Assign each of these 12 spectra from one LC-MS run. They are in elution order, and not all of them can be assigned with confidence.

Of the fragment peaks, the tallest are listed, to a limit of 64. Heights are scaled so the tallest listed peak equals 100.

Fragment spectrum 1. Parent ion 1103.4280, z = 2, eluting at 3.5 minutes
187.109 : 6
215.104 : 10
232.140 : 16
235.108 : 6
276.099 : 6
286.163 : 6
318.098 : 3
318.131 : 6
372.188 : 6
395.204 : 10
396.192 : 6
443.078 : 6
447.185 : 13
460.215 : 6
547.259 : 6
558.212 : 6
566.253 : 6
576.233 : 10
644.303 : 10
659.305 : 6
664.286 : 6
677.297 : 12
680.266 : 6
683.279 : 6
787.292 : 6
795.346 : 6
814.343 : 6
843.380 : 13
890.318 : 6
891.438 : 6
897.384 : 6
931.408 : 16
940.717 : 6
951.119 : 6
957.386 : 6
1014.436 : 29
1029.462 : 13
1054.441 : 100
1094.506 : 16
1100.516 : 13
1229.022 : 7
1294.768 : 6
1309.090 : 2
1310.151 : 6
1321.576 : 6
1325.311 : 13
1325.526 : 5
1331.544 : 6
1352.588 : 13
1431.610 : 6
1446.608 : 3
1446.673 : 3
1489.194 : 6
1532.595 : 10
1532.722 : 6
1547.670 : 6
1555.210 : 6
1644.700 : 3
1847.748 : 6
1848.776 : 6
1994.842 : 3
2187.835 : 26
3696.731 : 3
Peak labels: y2 at 232.140; y3 at 395.204; y8 at 843.380; y11 at 1014.436; y14 at 1321.576; b4 at 447.185; b5 at 576.233; y15-H2O at 1431.610; y19-H3PO4 at 1847.748; b5-H2O at 558.212; prec-H3PO4^2 at 1054.441
Leading candidate: PYGEET[Phospho]QGSYGGGYGGGNYGR (low) or PYGEETQGS[Phospho]YGGGYGGGNYGR (very low)
Positional isomers that this scan does not fully resolve.
Measured neutral mass: 2204.841 Da

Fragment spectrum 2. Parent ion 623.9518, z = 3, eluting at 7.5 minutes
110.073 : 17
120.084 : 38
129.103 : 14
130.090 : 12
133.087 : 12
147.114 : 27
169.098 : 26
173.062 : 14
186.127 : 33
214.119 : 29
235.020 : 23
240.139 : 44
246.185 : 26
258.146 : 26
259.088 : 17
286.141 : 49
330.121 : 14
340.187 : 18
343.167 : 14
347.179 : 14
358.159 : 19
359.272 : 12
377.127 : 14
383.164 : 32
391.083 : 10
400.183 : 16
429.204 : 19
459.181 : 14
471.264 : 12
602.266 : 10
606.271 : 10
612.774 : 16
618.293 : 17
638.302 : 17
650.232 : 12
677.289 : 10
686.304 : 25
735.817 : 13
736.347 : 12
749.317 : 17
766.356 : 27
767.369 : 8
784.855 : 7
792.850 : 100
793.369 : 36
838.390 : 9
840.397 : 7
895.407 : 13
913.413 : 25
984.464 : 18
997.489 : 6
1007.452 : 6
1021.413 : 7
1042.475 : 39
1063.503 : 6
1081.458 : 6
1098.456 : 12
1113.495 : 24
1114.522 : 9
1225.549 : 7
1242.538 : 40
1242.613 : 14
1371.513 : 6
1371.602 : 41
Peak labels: y1 at 147.114; y2 at 246.185; y5 at 895.407; y6 at 1042.475; y7 at 1113.495; y8 at 1242.538; y9 at 1371.602; y9^2 at 686.304; y11^2 at 792.850; b3 at 286.141; b4 at 400.183; y1-H2O at 129.103; y8-H2O^2 at 612.774; y9-H2O^2 at 677.289; y12-H2O^2 at 840.397; b4-NH3 at 383.164; a3 at 258.146; int. QC[Glutathione]I at 650.232
Leading candidate: DGINVEEAFQC[Glutathione]IVK (high)
Share of listed intensity explained: 41%; Backbone bonds with an ion: 9 of 13; Measured neutral mass: 1868.834 Da

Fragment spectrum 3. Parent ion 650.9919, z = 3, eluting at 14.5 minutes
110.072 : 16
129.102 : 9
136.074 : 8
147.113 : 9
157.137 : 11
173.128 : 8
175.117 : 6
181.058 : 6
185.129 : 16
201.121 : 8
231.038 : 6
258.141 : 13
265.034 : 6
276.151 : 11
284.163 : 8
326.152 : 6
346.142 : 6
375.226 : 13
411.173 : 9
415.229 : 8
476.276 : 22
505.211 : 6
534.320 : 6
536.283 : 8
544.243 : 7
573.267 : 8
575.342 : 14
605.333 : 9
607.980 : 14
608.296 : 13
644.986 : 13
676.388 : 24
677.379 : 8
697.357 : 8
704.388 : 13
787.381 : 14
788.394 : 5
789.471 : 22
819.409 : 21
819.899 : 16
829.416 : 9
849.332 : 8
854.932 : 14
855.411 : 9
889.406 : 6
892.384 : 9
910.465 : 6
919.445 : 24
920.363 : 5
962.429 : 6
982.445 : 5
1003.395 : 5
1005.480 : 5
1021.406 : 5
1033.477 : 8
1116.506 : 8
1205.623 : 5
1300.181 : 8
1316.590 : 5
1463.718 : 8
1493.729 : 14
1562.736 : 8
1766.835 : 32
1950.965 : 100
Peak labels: y1 at 147.113; y2 at 276.151; y3 at 375.226; y4 at 476.276; y5 at 575.342; y6 at 676.388; y7 at 789.471; y14 at 1766.835; y15^2 at 919.445; b2 at 185.129; y1-H2O at 129.102; y2-H2O at 258.141; b14-H2O^2 at 829.416; prec-H2O^3 at 644.986; prec at 1950.965
Leading candidate: IAAAC[Glutathione]RDGVLTVTVEK (moderate)
Measured neutral mass: 1949.954 Da

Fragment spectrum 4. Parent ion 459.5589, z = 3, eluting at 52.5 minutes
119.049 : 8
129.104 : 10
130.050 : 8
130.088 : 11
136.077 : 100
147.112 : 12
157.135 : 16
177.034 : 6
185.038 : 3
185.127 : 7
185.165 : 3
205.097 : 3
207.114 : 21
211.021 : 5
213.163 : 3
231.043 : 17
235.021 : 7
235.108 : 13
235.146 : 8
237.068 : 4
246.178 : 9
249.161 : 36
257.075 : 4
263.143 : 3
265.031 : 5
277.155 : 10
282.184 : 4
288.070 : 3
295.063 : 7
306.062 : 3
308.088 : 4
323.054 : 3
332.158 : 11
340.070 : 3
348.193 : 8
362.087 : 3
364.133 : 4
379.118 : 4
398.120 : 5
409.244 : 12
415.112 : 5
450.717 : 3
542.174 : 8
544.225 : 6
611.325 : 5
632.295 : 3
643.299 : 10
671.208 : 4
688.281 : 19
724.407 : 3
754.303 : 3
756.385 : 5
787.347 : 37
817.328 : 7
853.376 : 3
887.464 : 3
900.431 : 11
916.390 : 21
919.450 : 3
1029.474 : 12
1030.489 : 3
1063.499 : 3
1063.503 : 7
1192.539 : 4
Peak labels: y1 at 147.112; y2 at 246.178; y3 at 409.244; y4 at 817.328; y5 at 916.390; y6 at 1029.474; y7 at 1192.539; y8^2 at 632.295; b2 at 185.127; b3 at 348.193; y1-NH3 at 130.088; a2 at 157.135; Imm-Y at 136.077
Leading candidate: LAYIVC[Glutathione]YVK (high)
Share of listed intensity explained: 38%; Backbone bonds with an ion: 8 of 8; Measured neutral mass: 1375.655 Da

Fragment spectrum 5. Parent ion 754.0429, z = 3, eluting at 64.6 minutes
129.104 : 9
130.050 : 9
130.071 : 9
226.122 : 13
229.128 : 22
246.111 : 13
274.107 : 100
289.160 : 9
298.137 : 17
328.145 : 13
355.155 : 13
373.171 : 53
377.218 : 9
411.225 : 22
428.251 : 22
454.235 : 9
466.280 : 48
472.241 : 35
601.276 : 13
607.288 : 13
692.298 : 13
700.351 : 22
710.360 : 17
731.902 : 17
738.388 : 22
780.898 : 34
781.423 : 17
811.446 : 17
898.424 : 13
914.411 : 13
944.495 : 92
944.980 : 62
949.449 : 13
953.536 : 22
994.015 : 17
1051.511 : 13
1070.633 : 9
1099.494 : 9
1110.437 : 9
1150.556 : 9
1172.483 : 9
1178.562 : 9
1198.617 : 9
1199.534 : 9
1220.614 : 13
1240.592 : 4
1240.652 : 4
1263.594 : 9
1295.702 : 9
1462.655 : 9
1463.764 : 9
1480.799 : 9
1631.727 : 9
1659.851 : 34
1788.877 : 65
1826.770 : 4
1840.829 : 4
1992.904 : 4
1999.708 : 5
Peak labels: y4 at 428.251; y10 at 1051.511; y11 at 1150.556; y15^2 at 780.898; y16 at 1659.851; y17 at 1788.877; y18^2 at 944.495; y19^2 at 994.015; b3 at 274.107; b4 at 373.171; b5 at 472.241; b6 at 601.276; b7 at 700.351; y1-H2O at 129.104; y4-NH3 at 411.225; y8-H3PO4 at 811.446; y15-H3PO4^2 at 731.902; b4-H2O at 355.155; b5-H2O at 454.235; a3 at 246.111
Leading candidate: SGEVVEVPAELVAAGS[Phospho]RTPSPK (low) or SGEVVEVPAELVAAGSRT[Phospho]PSPK (low)
Positional isomers that this scan does not fully resolve.
Measured neutral mass: 2259.107 Da

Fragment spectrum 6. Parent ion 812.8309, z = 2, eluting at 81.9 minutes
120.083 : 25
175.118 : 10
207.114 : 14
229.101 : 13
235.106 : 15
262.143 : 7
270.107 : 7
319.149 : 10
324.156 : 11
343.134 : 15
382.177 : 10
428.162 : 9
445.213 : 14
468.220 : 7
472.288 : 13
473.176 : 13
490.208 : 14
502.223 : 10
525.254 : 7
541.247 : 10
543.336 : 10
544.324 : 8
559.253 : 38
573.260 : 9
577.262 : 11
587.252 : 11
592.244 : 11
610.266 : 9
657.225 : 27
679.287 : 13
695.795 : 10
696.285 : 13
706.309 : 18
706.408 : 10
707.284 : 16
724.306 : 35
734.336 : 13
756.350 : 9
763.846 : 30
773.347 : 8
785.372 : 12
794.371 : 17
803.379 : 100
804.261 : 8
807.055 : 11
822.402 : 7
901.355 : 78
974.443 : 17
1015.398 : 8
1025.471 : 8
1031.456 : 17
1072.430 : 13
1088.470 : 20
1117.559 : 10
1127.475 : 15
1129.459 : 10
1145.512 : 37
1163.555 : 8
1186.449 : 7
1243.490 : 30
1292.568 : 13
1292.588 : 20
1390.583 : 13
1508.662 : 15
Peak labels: y1 at 175.118; y7 at 657.225; y9 at 901.355; y10 at 1015.398; y11 at 1072.430; y12 at 1129.459; y13 at 1186.449; y14 at 1243.490; b2 at 235.106; b3 at 382.177; b7 at 610.266; b8 at 724.306; y5-H3PO4 at 445.213; y7-H3PO4 at 559.253; y9-H3PO4 at 803.379; y11-H3PO4 at 974.443; y12-H3PO4 at 1031.456; y13-H3PO4 at 1088.470; y14-H3PO4 at 1145.512; y14-H3PO4^2 at 573.260; y15-H3PO4 at 1292.568; b7-H2O at 592.244; b8-NH3 at 707.284; a2 at 207.114; prec-H3PO4^2 at 763.846; Imm-F at 120.083
Leading candidate: SFFGGGGNPFGGGGSS[Phospho]R (low) or SFFGGGGNPFGGGGS[Phospho]SR (low)
Positional isomers that this scan does not fully resolve.
Measured neutral mass: 1623.647 Da

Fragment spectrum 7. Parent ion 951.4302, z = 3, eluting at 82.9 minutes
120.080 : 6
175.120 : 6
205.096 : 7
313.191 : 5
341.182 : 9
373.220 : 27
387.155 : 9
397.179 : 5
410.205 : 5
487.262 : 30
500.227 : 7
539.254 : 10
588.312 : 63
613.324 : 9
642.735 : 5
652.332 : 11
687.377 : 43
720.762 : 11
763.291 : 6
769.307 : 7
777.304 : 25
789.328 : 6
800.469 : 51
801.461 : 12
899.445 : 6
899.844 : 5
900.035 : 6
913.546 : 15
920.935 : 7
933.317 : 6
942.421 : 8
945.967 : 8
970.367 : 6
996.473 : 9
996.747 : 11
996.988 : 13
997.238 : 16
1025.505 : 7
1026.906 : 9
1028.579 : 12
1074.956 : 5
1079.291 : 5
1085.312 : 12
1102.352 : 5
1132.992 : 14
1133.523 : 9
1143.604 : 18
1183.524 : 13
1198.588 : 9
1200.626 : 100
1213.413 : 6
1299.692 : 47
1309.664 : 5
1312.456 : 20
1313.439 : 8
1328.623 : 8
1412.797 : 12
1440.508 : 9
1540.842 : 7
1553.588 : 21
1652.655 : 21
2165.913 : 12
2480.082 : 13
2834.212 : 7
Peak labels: y1 at 175.120; y3 at 373.220; y4 at 487.262; y5 at 588.312; y6 at 687.377; y7 at 800.469; y8 at 913.546; y9 at 1028.579; y10 at 1143.604; y11 at 1200.626; y12 at 1299.692; y13 at 1412.797; y14 at 1540.842; b7 at 1085.312; b9 at 1312.456; b10 at 1440.508; b11 at 1553.588; b12 at 1652.655; b17 at 2165.913; b20 at 2480.082; int. VGDD at 387.155
Leading candidate: MTEEC[Glutathione]GEQVQIVGDDLLVTNPTR (moderate)
Measured neutral mass: 2851.269 Da

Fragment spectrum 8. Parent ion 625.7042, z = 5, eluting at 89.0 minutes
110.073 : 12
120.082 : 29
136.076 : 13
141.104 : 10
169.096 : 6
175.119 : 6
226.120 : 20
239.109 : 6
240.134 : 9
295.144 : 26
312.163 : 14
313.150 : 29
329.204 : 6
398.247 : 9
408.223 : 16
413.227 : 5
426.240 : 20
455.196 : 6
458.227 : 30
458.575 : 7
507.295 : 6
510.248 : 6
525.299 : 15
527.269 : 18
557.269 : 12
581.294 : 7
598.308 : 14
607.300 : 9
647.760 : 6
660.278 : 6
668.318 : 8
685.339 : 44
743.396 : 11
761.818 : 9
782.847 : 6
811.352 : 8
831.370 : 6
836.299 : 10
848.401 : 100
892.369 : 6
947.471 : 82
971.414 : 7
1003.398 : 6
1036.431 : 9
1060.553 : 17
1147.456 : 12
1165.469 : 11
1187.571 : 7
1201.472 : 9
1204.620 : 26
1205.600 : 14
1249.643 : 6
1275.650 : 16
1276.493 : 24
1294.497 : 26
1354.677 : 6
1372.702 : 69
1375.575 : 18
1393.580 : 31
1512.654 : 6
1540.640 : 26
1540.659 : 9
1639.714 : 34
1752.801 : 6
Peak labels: y1 at 175.119; y3 at 413.227; y4 at 527.269; y5 at 598.308; y6 at 685.339; y7 at 848.401; y8 at 947.471; y9 at 1060.553; y11 at 1204.620; y12 at 1275.650; y13 at 1372.702; y14^2 at 743.396; b9 at 1294.497; b9^2 at 647.760; b10 at 1393.580; b11 at 1540.640; b12 at 1639.714; b13 at 1752.801; y4-NH3 at 510.248; y6-NH3 at 668.318; y7-NH3 at 831.370; y11-NH3 at 1187.571; y13-H2O at 1354.677; b9-H2O at 1276.493; b10-H2O at 1375.575; b11-H2O^2 at 761.818; b12-H2O^2 at 811.352; a11 at 1512.654; int. PA-CO at 141.104; int. PA at 169.096; int. PAG at 226.120; int. PAGS at 313.150; Imm-H at 110.073; Imm-F at 120.082; Imm-Y at 136.076
Leading candidate: ESLC[Glutathione]VREGDVFVIPAGSIVYSANTHR (moderate)
Measured neutral mass: 3123.485 Da

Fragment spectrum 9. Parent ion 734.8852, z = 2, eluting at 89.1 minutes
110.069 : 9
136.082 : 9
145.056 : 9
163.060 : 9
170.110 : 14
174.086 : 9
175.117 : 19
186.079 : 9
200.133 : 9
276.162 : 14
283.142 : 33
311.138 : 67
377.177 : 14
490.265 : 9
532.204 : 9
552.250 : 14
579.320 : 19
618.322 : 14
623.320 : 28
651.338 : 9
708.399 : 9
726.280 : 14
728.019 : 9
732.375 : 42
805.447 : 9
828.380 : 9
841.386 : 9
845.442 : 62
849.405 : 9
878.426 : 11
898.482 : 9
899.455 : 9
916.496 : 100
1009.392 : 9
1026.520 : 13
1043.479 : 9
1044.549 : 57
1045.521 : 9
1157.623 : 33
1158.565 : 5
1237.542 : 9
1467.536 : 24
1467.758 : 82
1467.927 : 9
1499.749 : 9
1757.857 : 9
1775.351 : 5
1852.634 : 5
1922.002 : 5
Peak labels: y1 at 175.117; y3 at 377.177; y4 at 490.265; y5 at 618.322; y6 at 732.375; y7 at 845.442; y8 at 916.496; y9 at 1044.549; y10 at 1157.623; y10^2 at 579.320; b2 at 311.138; b5 at 623.320; y8-H2O at 898.482; y8-NH3 at 899.455; y9-H2O at 1026.520; a2 at 283.142; prec at 1467.758
Leading candidate: YFLQAINQLSDR via the M+1 peak (very high)
Share of listed intensity explained: 66%; Backbone bonds with an ion: 9 of 11; Measured neutral mass: 1467.756 Da (M+1 peak)

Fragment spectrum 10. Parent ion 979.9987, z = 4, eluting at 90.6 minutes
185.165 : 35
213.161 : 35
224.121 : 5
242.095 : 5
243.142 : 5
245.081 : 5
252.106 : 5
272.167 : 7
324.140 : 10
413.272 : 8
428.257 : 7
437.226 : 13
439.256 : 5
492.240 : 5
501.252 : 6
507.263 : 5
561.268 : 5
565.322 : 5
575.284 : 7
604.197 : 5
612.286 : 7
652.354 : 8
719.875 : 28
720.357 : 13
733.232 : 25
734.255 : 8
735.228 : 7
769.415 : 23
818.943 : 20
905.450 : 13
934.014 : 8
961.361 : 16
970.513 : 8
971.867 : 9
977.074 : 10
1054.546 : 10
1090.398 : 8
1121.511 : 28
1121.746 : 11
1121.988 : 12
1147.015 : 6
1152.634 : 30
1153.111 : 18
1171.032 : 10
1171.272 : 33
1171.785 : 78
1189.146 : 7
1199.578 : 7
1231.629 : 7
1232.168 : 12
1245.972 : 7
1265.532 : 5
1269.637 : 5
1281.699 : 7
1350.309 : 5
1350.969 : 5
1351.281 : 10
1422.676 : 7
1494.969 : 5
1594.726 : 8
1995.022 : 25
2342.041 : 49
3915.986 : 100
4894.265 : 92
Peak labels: y8^2 at 428.257; y13^2 at 719.875; y14^2 at 769.415; y15^2 at 818.943; y18 at 1995.022; y19^2 at 1054.546; y21^2 at 1152.634; y28^3 at 971.867; b2 at 324.140; b3 at 437.226; b5 at 652.354; b8-H3PO4 at 905.450; b15-H2O at 1594.726; prec at 3915.986; int. PVLE at 439.256
Leading candidate: WHLSKPSS[Phospho]PPASVSAPVLETQVVPPEMERPGLVGTR via the M+1 peak (low) or WHLSKPS[Phospho]SPPASVSAPVLETQVVPPEMERPGLVGTR via the M+1 peak (very low) or WHLSKPSSPPAS[Phospho]VSAPVLETQVVPPEMERPGLVGTR via the M+1 peak (very low)
Positional isomers that this scan does not fully resolve.
Measured neutral mass: 3915.966 Da (M+1 peak)

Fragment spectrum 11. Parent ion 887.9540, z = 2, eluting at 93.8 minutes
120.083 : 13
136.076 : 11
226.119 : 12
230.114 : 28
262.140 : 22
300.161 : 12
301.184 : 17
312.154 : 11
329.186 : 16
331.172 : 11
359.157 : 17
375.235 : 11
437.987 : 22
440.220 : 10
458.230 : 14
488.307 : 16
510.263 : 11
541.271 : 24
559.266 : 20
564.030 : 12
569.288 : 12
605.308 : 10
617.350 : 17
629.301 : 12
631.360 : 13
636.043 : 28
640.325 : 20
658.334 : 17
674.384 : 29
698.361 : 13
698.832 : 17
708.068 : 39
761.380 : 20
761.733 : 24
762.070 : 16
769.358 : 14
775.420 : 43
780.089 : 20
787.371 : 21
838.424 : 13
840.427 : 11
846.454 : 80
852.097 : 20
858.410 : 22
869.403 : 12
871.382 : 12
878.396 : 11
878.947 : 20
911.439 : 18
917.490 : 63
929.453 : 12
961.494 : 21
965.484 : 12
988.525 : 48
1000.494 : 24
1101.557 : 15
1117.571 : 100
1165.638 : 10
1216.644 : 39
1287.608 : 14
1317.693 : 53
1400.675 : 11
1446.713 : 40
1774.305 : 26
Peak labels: y2 at 262.140; y4 at 488.307; y5 at 617.350; y6 at 674.384; y7 at 775.420; y8 at 846.454; y9 at 917.490; y10 at 988.525; y11 at 1117.571; y12 at 1216.644; y13 at 1317.693; y14 at 1446.713; b3 at 230.114; b4 at 329.186; b5 at 458.230; b6 at 559.266; b7 at 658.334; b8 at 787.371; b9 at 858.410; b10 at 929.453; b11 at 1000.494; b12 at 1101.557; b14 at 1287.608; b15 at 1400.675; b5-H2O at 440.220; b6-H2O at 541.271; b7-H2O at 640.325; b8-H2O at 769.358; b10-H2O at 911.439; a4 at 301.184; prec-H2O^2 at 878.947; int. ATGE at 359.157
Leading candidate: SAAVETVEAAATGELLDK (very high)
Share of listed intensity explained: 65%; Backbone bonds with an ion: 14 of 17; Measured neutral mass: 1773.893 Da

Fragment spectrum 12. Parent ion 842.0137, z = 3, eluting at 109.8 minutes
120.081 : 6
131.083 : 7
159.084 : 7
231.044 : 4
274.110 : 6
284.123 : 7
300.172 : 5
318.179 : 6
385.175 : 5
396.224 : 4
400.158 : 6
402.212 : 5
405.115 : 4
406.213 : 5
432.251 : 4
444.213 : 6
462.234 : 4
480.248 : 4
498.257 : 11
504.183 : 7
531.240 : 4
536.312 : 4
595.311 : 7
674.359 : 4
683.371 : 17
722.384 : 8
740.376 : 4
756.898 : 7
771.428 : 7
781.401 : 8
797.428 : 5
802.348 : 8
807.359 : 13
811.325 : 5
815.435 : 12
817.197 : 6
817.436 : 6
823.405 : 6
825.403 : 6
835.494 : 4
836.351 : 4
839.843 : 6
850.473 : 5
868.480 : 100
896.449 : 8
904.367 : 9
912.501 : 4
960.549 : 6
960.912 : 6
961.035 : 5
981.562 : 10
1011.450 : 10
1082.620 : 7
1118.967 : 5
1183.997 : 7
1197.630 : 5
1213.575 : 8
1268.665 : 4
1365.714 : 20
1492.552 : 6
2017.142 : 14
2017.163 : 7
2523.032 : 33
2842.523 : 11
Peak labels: y4 at 432.251; y5 at 595.311; y7 at 781.401; y8 at 896.449; y9 at 1011.450; y11 at 1213.575; y12^2 at 811.325; y13^2 at 904.367; y14^2 at 960.912; b3 at 274.110; a2 at 131.083; prec-NH3^3 at 836.351
Leading candidate: SADGSWLWC[Glutathione]TTDDSVYDAVK (low)
Measured neutral mass: 2523.019 Da

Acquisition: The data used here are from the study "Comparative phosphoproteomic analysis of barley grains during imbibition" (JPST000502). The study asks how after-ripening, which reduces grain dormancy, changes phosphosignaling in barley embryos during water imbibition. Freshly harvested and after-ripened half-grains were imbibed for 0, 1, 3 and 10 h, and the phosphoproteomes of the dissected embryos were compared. Recorded for this sample: organism: Hordeum vulgare; strain: Golden Promise; material: embryo; extract: phosphopeptide enrichment (HAMMOC, titania). Protease for the digest: trypsin. The instrument used was TripleTOF 5600.